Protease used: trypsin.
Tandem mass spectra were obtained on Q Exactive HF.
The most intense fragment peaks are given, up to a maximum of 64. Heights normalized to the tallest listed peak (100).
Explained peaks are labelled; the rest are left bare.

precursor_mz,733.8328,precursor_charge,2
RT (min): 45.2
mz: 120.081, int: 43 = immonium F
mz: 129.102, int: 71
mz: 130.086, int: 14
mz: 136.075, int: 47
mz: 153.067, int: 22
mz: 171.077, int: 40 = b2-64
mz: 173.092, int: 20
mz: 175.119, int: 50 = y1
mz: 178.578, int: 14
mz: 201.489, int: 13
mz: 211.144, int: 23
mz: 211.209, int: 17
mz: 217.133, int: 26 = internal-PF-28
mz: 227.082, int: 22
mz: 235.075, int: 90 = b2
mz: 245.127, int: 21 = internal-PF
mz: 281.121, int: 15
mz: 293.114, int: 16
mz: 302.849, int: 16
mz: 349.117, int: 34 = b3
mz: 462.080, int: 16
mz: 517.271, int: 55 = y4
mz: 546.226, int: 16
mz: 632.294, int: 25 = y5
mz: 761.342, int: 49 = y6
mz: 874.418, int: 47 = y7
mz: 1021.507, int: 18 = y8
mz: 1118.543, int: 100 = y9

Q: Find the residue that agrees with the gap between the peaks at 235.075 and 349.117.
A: The separation is 114.042, consistent with asparagine (N) at residue mass 114.043.

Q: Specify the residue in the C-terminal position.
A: It is arginine (R).

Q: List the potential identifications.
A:
- M[+15.9949]SNPFLEDNVER (99%)

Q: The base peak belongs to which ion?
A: The ion y9 gives the peak at m/z 1118.543; it corresponds to the last 9 residues (PFLEDNVER), charge 1+.

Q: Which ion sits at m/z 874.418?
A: m/z: 874.418 | Ion: y7 | Description: the last 7 residues (LEDNVER), charge 1+

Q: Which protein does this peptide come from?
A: Mannitol-1-phosphate 5-dehydrogenase (mpdA, Q4X1A4, Aspergillus fumigatus), residues 282 to 293 (not unique: other genes encoding it, 2).